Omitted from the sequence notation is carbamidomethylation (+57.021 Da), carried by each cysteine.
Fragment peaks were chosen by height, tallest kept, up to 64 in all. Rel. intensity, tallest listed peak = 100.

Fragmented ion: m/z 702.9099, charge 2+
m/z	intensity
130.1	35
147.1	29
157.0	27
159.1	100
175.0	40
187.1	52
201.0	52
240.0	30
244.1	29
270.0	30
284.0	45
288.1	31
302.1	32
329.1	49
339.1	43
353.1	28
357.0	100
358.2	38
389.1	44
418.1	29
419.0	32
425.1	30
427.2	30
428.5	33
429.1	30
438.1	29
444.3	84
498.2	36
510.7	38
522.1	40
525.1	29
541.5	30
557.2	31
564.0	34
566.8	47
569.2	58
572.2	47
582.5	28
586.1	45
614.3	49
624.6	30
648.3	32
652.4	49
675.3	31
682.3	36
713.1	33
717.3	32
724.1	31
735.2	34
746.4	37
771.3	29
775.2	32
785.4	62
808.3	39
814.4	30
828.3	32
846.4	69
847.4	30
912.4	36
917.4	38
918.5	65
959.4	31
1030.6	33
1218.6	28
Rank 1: SVTSLATMGLLLAK (prob. 99%)
Modifications: none | Chemical formula: C62H113N15O19S | Backbone bonds with an ion: 9 of 13 | Protein match: ABC transporter related (Tery_0199, Q119Y6) | Location: 49-62 | Stretches of unproven order: S1-V2, T7-M8, L11-A13
Peak labels:
mz,ion
159.1,a2
444.3,y4
846.4,y8
187.1,b2
614.3,y6
917.4,y9
1030.6,y10
288.1,b3
557.2,y5
847.4,y8 isotope
270.0,b3-H2O
427.2,y4-NH3
147.1,y1
1218.6,y12

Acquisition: This sample is of Trichodesmium erythraeum IMS101 origin. Sample details: strain: IMS101. Proteolysis was carried out with trypsin. Spectrometer: Orbitrap Fusion. Fragment tolerance: 0.5 m/z.